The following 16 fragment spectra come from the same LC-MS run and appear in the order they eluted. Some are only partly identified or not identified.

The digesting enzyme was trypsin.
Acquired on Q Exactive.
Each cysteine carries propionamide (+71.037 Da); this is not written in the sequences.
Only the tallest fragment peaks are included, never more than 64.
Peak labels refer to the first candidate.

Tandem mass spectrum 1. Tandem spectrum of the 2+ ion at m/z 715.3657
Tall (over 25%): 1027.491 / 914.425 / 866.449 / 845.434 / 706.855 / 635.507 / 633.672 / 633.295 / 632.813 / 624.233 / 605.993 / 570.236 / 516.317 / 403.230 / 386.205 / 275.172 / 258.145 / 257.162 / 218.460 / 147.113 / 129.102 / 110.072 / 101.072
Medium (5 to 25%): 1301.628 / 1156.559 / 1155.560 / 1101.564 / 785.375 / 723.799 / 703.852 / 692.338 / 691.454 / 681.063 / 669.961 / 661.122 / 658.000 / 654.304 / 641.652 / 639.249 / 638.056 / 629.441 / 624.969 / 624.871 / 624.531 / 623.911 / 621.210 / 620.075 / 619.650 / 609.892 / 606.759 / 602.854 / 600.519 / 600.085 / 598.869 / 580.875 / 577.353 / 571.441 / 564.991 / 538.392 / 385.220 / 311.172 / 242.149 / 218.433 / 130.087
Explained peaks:
- y1 +K, 147.11
- y2 +Q, 275.17
- y3 +Q, 403.23
- y4 +L, 516.32
- y7 +AEE, 845.43
- y9 +QQ, 1101.56
- y11 +AE, 1301.63
- b7, 785.38
- b8 +E, 914.43
- b9 +L, 1027.49
- b10 +Q, 1155.56
- y1-H2O, 129.10
- y1-NH3, 130.09
- y2-H2O, 257.16
- y2-NH3, 258.15
- y3-H2O, 385.22
- y3-NH3, 386.21
- b3-H2O, 311.17
- p-NH3++, 706.86
- Q immonium, 101.07
- b10 13C, 1156.56
Plausible peptides: {"KAEQQAEELQQK": "very likely"}

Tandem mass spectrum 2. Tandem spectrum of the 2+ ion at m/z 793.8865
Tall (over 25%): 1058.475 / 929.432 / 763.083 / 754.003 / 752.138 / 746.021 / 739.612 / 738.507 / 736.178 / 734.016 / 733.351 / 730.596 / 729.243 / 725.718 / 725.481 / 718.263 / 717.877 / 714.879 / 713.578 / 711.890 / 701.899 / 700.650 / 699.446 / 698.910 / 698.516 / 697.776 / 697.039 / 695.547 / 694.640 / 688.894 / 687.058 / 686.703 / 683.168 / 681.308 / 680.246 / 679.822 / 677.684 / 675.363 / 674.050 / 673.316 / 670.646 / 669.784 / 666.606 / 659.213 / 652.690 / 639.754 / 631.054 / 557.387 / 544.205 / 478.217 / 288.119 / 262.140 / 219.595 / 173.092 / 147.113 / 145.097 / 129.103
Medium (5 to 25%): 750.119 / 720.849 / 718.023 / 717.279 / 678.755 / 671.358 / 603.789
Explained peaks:
- y1 +K, 147.11
- y2 +D, 262.14
- y4 +TD, 478.22
- y8, 929.43
- y9 +E, 1058.48
- b2 +TA, 173.09
- b3 +D, 288.12
- y1-H2O, 129.10
- y6-H2O, 673.32
- a2, 145.10
Plausible peptides: {"TADIKEHTNVTDDK": "near certain"}

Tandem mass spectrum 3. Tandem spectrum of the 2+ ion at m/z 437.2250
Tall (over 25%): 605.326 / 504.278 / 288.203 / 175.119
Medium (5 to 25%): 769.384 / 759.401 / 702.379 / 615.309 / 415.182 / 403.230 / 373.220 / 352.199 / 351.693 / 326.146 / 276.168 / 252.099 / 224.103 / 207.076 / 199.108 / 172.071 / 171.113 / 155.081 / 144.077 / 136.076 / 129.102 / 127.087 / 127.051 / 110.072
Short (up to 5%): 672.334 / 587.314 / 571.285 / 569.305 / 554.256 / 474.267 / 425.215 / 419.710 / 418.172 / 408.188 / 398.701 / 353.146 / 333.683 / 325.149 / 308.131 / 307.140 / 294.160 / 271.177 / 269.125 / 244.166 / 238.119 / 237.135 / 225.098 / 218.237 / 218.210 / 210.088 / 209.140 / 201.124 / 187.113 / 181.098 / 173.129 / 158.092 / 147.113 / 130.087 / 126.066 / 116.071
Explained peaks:
- y1 +R, 175.12
- y2 +I, 288.20
- y3 +D, 403.23
- y4 +T, 504.28
- y5 +T, 605.33
- y6 +P, 702.38
- y6++, 351.69
- y7 +G, 759.40
- b2 +NG, 172.07
- b3 +P, 269.13
- y1-NH3, 158.09
- y2-NH3, 271.18
- y5-H2O, 587.31
- y5-H2O++, 294.16
- b3-NH3, 252.10
- b4-NH3, 353.15
- a2, 144.08
- internal GP-CO, 127.09
- internal GP, 155.08
- internal PT-CO, 171.11
- internal PT-H2O, 181.10
- internal PT, 199.11
- internal PTTD, 415.18
Plausible peptides: {"NGPTTDIR": "near certain"}

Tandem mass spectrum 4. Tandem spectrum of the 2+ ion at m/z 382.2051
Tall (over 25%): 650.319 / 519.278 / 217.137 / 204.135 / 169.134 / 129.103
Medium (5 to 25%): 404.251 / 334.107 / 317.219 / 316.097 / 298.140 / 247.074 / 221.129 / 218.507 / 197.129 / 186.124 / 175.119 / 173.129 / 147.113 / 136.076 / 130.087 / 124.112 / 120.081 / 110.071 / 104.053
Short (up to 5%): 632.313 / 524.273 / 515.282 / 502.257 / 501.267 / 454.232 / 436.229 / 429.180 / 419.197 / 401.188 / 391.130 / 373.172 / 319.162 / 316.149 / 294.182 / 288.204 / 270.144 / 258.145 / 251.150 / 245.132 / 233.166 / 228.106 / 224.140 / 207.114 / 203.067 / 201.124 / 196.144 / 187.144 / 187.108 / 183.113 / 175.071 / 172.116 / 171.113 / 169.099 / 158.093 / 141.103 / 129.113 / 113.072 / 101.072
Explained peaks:
- y1 +K, 147.11
- y2 +G, 204.14
- y3 +I, 317.22
- y4 +S, 404.25
- y5 +D, 519.28
- y6 +M, 650.32
- b2 +LM, 245.13
- y1-H2O, 129.10
- y1-NH3, 130.09
- y2-H2O, 186.12
- y2-NH3, 187.11
- y5-H2O, 501.27
- y6-H2O, 632.31
- b4-H2O, 429.18
- a2, 217.14
- internal IG, 171.11
- internal SI-CO, 173.13
- internal DS-CO, 175.07
- internal SI-H2O, 183.11
- internal SI, 201.12
- internal DS, 203.07
- internal MD, 247.07
- internal SIG, 258.15
- internal DSI-H2O, 298.14
- internal MDS-H2O, 316.10
- internal DSI, 316.15
- internal MDS, 334.11
- internal DSIG, 373.17
- M immonium, 104.05
Plausible peptides: {"LMDSIGK": "near certain"}

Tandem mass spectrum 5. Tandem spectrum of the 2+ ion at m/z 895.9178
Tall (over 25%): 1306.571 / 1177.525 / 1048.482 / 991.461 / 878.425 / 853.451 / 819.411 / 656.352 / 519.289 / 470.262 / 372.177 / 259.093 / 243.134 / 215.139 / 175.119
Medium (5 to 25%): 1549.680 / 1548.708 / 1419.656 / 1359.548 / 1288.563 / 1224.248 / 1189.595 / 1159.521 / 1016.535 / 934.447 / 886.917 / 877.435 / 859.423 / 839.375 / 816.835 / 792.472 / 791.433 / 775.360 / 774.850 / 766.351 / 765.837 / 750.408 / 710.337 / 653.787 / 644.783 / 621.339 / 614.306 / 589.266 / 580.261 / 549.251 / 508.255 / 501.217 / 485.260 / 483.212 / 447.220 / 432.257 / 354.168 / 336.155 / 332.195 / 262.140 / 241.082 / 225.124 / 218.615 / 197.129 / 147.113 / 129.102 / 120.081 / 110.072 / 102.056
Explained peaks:
- y1 +R, 175.12
- y4 +GTV, 432.26
- y5 +S, 519.29
- y6 +H, 656.35
- y7 +Y, 819.41
- y8 +D, 934.45
- y9 +G, 991.46
- y10 +G, 1048.48
- y11 +E, 1177.53
- y11++, 589.27
- y12 +E, 1306.57
- y12++, 653.79
- y13 +L, 1419.66
- y13++, 710.34
- y14 +E, 1548.71
- y14++, 774.85
- y15++ +E, 839.38
- b2 +LE, 243.13
- b3 +E, 372.18
- b4 +L, 485.26
- b5 +E, 614.31
- y11-H2O, 1159.52
- y11-H2O++, 580.26
- y12-H2O, 1288.56
- y12-H2O++, 644.78
- b2-H2O, 225.12
- b3-H2O, 354.17
- a2, 215.14
- p-H2O++, 886.92
- internal EE-H2O, 241.08
- internal EE, 259.09
- internal EELE, 501.22
- E immonium, 102.06
- H immonium, 110.07
Plausible peptides: {"LEELEEGGDYHSGTVR": "near certain"}

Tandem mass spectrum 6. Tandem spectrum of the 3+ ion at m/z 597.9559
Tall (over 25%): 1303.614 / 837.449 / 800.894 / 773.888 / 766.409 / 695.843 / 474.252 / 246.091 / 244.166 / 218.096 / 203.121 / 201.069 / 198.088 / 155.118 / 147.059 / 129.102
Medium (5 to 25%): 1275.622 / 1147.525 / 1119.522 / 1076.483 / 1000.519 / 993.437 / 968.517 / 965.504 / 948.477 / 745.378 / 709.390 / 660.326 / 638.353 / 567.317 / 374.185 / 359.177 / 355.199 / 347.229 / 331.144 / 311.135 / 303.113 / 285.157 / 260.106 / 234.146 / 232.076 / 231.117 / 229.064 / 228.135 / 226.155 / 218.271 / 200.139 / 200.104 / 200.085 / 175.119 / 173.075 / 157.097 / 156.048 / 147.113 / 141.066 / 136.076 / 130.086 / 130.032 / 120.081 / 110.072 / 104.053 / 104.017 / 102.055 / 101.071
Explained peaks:
- y1 +K, 147.11
- y2 +P, 244.17
- y8, 993.44
- y11++ +GIR, 660.33
- y12++ +A, 695.84
- y13++ +V, 745.38
- y14++ +G, 773.89
- b2 +AC, 246.09
- b3 +G, 303.11
- y1-H2O, 129.10
- y1-NH3, 130.09
- y2-H2O, 226.16
- y3-H2O, 355.20
- a2, 218.10
- internal GVA, 228.14
- internal GVAG, 285.16
- internal CGV, 331.14
- E immonium, 102.06
- Y immonium, 136.08
Plausible peptides: {"ACGVAGIRPGEYCEPK": "very likely"}
Likely co-fragmented peptide: VMQAGAAGYLSK/2 at m/z 598.31, with b2 231.12, y2 234.15, y3 347.23, b3 359.18, y5 567.32, y6 638.35, y7 709.39, y8 766.41, y9 837.45, y10 965.50

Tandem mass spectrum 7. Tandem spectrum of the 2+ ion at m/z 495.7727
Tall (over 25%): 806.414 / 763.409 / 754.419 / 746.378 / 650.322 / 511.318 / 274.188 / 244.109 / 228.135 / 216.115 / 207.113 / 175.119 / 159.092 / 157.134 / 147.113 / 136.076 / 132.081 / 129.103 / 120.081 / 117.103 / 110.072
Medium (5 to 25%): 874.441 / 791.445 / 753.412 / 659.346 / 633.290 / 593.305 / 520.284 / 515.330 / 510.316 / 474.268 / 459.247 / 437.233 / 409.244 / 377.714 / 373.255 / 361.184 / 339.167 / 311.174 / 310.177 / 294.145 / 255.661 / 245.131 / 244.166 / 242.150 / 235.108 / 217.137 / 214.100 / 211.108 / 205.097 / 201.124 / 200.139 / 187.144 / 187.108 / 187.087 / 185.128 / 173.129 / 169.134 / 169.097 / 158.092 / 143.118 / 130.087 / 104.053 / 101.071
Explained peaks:
- y1 +R, 175.12
- y5, 593.31
- y6 +G, 650.32
- y7 +L, 763.41
- b2 +VQ, 228.14
- y1-NH3, 158.09
- y7-NH3, 746.38
- y8-NH3, 874.44
- y8-H2O++, 437.23
- b2-NH3, 211.11
- a2, 200.14
- Q immonium, 101.07
- F immonium, 120.08
Plausible peptides: {"VQLGPFSSR": "likely"}

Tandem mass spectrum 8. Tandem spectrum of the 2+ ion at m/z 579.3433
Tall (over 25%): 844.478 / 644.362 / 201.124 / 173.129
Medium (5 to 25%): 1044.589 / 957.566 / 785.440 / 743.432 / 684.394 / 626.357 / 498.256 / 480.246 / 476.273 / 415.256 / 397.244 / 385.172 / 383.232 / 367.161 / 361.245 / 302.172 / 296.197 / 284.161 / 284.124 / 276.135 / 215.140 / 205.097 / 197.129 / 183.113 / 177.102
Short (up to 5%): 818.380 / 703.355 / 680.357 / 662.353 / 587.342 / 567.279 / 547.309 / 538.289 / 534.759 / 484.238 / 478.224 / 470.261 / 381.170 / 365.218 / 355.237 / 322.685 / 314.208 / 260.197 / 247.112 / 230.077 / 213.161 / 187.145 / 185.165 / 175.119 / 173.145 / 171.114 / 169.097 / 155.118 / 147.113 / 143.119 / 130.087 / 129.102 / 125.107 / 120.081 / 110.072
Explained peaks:
- y1 +K, 147.11
- y2 +I, 260.20
- y3 +T, 361.25
- y4 +D, 476.27
- y5 +A, 547.31
- y6 +P, 644.36
- y6++, 322.69
- y7 +V, 743.43
- y8 +T, 844.48
- y9 +I, 957.57
- y10 +S, 1044.59
- b2 +LS, 201.12
- b3 +I, 314.21
- b4 +T, 415.26
- y1-H2O, 129.10
- y1-NH3, 130.09
- y6-H2O, 626.36
- b2-H2O, 183.11
- b3-H2O, 296.20
- b4-H2O, 397.24
- a2, 173.13
- internal PA, 169.10
- internal IT-CO, 187.15
- internal VP, 197.13
- internal IT, 215.14
- internal PAD, 284.12
- internal SIT-H2O, 284.16
- internal SIT, 302.17
- internal PADT, 385.17
- internal PADTI, 498.26
Plausible peptides: {"LSITVPADTIK": "near certain"}
Likely co-fragmented peptide: GFAVTPPELTK/2 at m/z 580.32, with b2 205.10, b3 276.14, y5 587.34, y6 684.39, y7 785.44

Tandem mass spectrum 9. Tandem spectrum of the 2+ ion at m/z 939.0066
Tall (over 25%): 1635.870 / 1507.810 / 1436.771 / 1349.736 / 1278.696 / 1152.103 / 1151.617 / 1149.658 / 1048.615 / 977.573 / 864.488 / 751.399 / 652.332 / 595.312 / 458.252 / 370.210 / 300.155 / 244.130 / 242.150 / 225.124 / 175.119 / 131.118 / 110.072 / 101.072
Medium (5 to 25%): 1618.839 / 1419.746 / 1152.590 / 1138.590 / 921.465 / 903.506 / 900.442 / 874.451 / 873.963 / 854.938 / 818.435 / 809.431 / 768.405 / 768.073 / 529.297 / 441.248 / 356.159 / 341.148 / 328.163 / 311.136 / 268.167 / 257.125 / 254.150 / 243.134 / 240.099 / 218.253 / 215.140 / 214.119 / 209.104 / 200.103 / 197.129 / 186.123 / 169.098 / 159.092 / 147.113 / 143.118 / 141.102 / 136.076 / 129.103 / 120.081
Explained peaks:
- y1 +R, 175.12
- y3 +PW, 458.25
- y4 +H, 595.31
- y5 +G, 652.33
- y6 +V, 751.40
- y7 +L, 864.49
- y8 +I, 977.57
- y9 +A, 1048.62
- y10 +T, 1149.66
- y11 +E, 1278.70
- y12 +A, 1349.74
- y13 +S, 1436.77
- y14 +A, 1507.81
- y15 +Q, 1635.87
- y15++, 818.44
- b2 +LQ, 242.15
- b3 +Q, 370.21
- b4 +A, 441.25
- b9, 900.44
- y15-NH3, 1618.84
- y15-H2O++, 809.43
- y16-NH3++, 873.96
- b2-NH3, 225.12
- internal QA, 200.10
- internal QQ, 257.13
- internal QQA, 328.16
- Q immonium, 101.07
- H immonium, 110.07
- W immonium, 159.09
Plausible peptides: {"LQQASAETAILVGHPWR": "near certain"}

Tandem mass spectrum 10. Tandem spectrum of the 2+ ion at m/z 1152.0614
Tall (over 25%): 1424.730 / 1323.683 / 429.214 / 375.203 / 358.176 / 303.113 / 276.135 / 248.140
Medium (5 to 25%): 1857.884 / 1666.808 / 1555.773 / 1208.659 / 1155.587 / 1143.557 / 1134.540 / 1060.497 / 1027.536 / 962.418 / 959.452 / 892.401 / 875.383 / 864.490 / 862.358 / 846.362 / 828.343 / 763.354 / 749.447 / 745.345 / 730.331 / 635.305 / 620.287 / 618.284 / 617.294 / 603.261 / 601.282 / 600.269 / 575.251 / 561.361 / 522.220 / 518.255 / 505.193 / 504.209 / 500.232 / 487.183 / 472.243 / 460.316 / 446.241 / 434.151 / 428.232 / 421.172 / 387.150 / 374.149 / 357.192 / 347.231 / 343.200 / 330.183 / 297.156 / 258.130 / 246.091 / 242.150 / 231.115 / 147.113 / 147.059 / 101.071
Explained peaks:
- y1 +K, 147.11
- y3 +TV, 347.23
- y4 +L, 460.32
- y5 +T, 561.36
- y7 +ST, 749.45
- y9 +YD, 1027.54
- y10 +Q, 1155.59
- y12 +PA, 1323.68
- y13 +T, 1424.73
- y14 +M, 1555.77
- y16 +CQ, 1857.88
- b2 +QF, 276.14
- b3 +V, 375.20
- b4 +A, 446.24
- b5 +C, 620.29
- y15-NH3, 1666.81
- b3-H2O, 357.19
- b3-NH3, 358.18
- b4-H2O, 428.23
- b4-NH3, 429.21
- b5-NH3, 603.26
- b6-H2O, 730.33
- b7-NH3, 862.36
- b8-H2O, 962.42
- a1, 101.07
- a2, 248.14
- p-NH3++, 1143.56
- internal AC, 246.09
- internal PAQ, 297.16
- internal CQ, 303.11
- internal ACQ, 374.15
- internal CQM, 434.15
- internal ACQM, 505.19
- internal PAQYD, 575.25
Plausible peptides: {"QFVACQMTPAQYDSTTLTVK": "near certain"}

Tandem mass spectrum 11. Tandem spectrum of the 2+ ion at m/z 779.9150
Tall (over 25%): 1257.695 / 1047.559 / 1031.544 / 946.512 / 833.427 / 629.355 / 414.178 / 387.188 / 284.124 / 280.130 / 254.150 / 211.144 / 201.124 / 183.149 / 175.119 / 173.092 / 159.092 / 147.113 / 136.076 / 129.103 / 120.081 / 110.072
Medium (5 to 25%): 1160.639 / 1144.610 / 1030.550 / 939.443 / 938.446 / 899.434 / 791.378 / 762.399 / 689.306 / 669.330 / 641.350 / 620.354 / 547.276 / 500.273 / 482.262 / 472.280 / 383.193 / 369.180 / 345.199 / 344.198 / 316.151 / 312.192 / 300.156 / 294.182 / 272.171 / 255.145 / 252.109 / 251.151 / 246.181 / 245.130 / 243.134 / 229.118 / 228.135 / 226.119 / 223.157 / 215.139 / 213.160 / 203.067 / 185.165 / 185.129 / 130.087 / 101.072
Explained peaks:
- y1 +K, 147.11
- y2 +V, 246.18
- y7, 833.43
- y8 +L, 946.51
- y9 +T, 1047.56
- y10 +L, 1160.64
- y11 +P, 1257.70
- y11++, 629.36
- b2 +DS, 203.07
- y1-H2O, 129.10
- y1-NH3, 130.09
- b3-H2O, 284.12
- internal PLT-H2O, 294.18
- internal PLT, 312.19
- internal PLTLSE, 641.35
Plausible peptides: {"DSVPLTLSEEEIVK": "near certain"}

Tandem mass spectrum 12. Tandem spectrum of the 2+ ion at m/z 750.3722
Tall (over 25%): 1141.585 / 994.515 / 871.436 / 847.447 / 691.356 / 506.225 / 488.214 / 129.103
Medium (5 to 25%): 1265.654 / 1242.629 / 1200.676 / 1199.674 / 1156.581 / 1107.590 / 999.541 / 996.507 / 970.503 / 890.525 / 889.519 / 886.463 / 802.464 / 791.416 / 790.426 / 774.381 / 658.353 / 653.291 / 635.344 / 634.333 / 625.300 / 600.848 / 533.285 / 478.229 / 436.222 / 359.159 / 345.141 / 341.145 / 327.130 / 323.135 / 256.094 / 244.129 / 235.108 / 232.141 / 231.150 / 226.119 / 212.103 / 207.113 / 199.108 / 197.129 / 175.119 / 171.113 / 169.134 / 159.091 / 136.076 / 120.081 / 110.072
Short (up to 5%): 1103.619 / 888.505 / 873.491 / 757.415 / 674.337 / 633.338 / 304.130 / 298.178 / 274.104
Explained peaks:
- y1 +R, 175.12
- y5, 533.29
- y6 +T, 634.33
- y7 +G, 691.36
- y8 +V, 790.43
- y9 +G, 847.45
- y10 +F, 994.52
- y11 +F, 1141.59
- y12++ +K, 635.34
- b3 +DDK, 359.16
- b4 +F, 506.23
- b5 +F, 653.29
- y7-NH3, 674.34
- b3-H2O, 341.15
- b4-H2O, 488.21
- a4, 478.23
- a5, 625.30
- internal GL, 171.11
- internal DK, 244.13
- F immonium, 120.08
Plausible peptides: {"DDKFFGVGTGMGLR": "near certain"}
Likely co-fragmented peptide: GDTAWVPPEMIER/2 at m/z 750.86, with b3 274.10, b4 345.14, y6 774.38, y7 871.44, y8 970.50, y9 1156.58

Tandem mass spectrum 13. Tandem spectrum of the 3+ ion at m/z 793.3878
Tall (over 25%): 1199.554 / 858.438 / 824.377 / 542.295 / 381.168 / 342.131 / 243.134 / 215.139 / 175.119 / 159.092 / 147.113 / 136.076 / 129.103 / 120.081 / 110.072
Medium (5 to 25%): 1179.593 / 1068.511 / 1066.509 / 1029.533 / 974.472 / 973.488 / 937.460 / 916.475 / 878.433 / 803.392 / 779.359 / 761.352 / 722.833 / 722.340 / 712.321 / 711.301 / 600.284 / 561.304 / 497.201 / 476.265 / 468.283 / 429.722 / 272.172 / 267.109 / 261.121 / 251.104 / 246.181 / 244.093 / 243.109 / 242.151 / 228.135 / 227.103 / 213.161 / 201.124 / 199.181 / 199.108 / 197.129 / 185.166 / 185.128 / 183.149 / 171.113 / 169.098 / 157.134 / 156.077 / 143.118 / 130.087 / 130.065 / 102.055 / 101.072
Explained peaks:
- y1 +K, 147.11
- y2 +V, 246.18
- y4 +EW, 561.30
- y7 +PAE, 858.44
- y7++, 429.72
- y10 +PED, 1199.55
- y10++, 600.28
- y18++, 1068.51
- b2 +LE, 243.13
- b8, 937.46
- b9 +E, 1066.51
- b10 +I, 1179.59
- y1-H2O, 129.10
- y1-NH3, 130.09
- a2, 215.14
- internal PA, 169.10
- internal PE-CO, 199.11
- internal VT, 201.12
- internal PE, 227.10
- internal EH, 267.11
- internal PED, 342.13
- internal TEHE, 497.20
- E immonium, 102.06
- H immonium, 110.07
- W immonium, 159.09
Plausible peptides: {"LEIDVTEHEIPEDPAEEWVK": "very likely"}

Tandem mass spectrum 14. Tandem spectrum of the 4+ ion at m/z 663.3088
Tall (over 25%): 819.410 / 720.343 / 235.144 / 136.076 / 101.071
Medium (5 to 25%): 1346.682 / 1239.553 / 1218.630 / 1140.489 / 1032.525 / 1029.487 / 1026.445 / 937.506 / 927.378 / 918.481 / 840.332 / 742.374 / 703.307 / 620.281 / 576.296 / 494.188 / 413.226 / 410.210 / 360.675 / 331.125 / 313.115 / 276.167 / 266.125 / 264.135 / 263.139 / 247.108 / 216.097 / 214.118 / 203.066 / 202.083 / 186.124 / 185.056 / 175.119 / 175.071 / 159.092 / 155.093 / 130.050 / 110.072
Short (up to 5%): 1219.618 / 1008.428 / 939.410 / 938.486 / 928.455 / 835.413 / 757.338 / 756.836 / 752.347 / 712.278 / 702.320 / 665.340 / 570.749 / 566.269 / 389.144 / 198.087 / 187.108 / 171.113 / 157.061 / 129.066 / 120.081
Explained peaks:
- y1 +R, 175.12
- y2 +T, 276.17
- y3 +H, 413.23
- y6 +GSY, 720.34
- y6++, 360.68
- y7 +V, 819.41
- y7++, 410.21
- y8 +V, 918.48
- y9 +N, 1032.53
- y11 +SV, 1218.63
- y12 +Q, 1346.68
- y13++ +H, 742.37
- y14++ +W, 835.41
- y15++ +W, 928.46
- y17++ +SD, 1029.49
- b2 +DS, 203.07
- b3 +Q, 331.13
- b4 +Y, 494.19
- b2-H2O, 185.06
- b3-H2O, 313.12
- a2, 175.07
- internal VN-CO, 186.12
- internal VS, 187.11
- internal SQ-H2O, 198.09
- internal VN, 214.12
- internal SQ, 216.10
- internal YV-CO, 235.14
- internal YV, 263.14
- internal HQ, 266.13
- internal SDW, 389.14
- Q immonium, 101.07
- H immonium, 110.07
- Y immonium, 136.08
- W immonium, 159.09
Plausible peptides: {"DSQYVSDWWHQSVNVVGSYHTR": "near certain"}

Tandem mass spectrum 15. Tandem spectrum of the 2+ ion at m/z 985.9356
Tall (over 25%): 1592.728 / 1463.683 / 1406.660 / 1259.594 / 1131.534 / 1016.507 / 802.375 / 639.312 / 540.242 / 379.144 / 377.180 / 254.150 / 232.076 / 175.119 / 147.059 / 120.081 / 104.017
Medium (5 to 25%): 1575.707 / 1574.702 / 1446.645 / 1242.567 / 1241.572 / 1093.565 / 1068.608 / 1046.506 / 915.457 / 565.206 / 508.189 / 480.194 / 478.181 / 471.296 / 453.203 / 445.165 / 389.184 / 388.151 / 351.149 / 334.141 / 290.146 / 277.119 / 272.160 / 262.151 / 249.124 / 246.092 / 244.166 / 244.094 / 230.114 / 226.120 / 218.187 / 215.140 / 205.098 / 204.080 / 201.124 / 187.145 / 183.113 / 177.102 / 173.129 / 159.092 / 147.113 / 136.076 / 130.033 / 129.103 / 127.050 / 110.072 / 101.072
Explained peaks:
- y1 +R, 175.12
- y2 +D, 290.15
- y3 +S, 377.18
- y4 +Y, 540.24
- y5 +V, 639.31
- y6 +Y, 802.38
- y7 +L, 915.46
- y8 +T, 1016.51
- y9 +D, 1131.53
- y10 +Q, 1259.59
- y11 +F, 1406.66
- y12 +G, 1463.68
- y13 +E, 1592.73
- b2 +CG, 232.08
- b3 +F, 379.14
- b4 +E, 508.19
- b5 +G, 565.21
- y10-H2O, 1241.57
- y10-NH3, 1242.57
- y12-NH3, 1446.65
- y13-H2O, 1574.70
- y13-NH3, 1575.71
- a1, 147.06
- a2, 204.08
- a3, 351.15
- a4, 480.19
- internal GF-CO, 177.10
- internal TL-CO, 187.15
- internal GF, 205.10
- internal TL, 215.14
- internal QD, 244.09
- internal FE-CO, 249.12
- internal FE, 277.12
- internal GFE, 334.14
- Q immonium, 101.07
- F immonium, 120.08
- Y immonium, 136.08
Plausible peptides: {"CGFEGFQDTLYVYSDR": "near certain"}

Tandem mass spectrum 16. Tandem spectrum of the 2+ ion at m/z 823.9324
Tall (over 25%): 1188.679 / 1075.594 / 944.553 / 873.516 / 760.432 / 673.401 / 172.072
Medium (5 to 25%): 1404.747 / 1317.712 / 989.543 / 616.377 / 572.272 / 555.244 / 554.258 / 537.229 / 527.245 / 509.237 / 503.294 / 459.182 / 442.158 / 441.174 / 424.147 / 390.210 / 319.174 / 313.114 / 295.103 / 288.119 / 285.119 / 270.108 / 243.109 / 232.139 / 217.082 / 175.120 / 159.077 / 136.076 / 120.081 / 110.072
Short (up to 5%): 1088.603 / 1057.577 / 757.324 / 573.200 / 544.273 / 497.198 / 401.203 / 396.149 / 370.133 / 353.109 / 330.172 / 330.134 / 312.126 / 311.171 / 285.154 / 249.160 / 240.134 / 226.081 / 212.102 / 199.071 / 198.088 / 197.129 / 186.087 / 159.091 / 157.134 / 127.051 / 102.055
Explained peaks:
- y1 +R, 175.12
- y2 +G, 232.14
- y3 +S, 319.17
- y4 +A, 390.21
- y5 +L, 503.29
- y6 +L, 616.38
- y7 +G, 673.40
- y8 +S, 760.43
- y9 +L, 873.52
- y10 +A, 944.55
- y11 +M, 1075.59
- y12 +I, 1188.68
- y13 +E, 1317.71
- y14 +S, 1404.75
- b2 +GN, 172.07
- b3 +A, 243.11
- b5 +SE, 459.18
- b6 +I, 572.27
- y11-H2O, 1057.58
- b3-NH3, 226.08
- b4-H2O, 312.13
- b4-NH3, 313.11
- b5-H2O, 441.17
- b5-NH3, 442.16
- b6-H2O, 554.26
- b6-NH3, 555.24
- b8-NH3, 757.32
- a6, 544.27
- internal AS, 159.08
- internal NA, 186.09
- internal SE-H2O, 199.07
- internal SE, 217.08
- internal ASE-H2O, 270.11
- internal ASE, 288.12
- internal ASEI, 401.20
- E immonium, 102.06
Plausible peptides: {"GNASEIMALSGLLASGR": "near certain"}